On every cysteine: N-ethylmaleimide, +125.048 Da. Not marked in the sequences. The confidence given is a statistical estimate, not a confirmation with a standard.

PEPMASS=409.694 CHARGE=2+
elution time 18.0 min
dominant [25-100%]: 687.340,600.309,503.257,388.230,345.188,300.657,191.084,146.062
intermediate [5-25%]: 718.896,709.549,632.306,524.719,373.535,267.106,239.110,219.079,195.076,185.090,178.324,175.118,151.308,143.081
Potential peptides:
1. MSPDVNR (confident)
Modifications: none
Elemental formula: C32H55N11O12S
Calculated monoisotopic mass: 817.3752 Da
Cleavages seen: 5 of 6
Precursor neutral mass: 817.373 Da
Residues whose order the peaks leave open: V5-N6
Explained peaks: 175.12: y1, 185.09: int. SP, 191.08: a2, 219.08: b2, 300.66: y5^2, 388.23: y3, 503.26: y4, 600.31: y5, 687.34: y6

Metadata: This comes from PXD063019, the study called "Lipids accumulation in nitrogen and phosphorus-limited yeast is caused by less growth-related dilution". The study's record names Yarrowia lipolytica and Rhodotorula toruloides. The sample: strain: IFO0880; material: cells; method: label-free data-dependent acquisition, Orbitrap Fusion Lumos. The peptides result from digestion with trypsin. Fragmentation | HCD.